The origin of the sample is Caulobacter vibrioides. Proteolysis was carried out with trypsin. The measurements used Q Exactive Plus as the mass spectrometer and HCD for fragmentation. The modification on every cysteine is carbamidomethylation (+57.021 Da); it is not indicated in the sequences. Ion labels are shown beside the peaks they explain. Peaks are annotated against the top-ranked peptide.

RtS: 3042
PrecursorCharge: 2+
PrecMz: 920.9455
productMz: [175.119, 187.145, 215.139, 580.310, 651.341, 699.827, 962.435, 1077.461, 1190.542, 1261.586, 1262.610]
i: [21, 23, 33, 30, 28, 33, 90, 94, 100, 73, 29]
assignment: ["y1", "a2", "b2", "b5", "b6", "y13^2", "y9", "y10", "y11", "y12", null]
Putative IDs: {"TLLDHAIDAAEGLGCER": 0.90}
Monoisotopic mass: 1839.8785 Da | Error: -1.1 ppm | Share of listed intensity explained: 95% | Source protein: Bifunctional protein GlmU (glmU, B8GYT1) | Taxon: Caulobacter vibrioides | Precursor neutral mass: 1839.876 Da | Order not fixed by the main ion series: T1-L2, L3-D4, A9-E16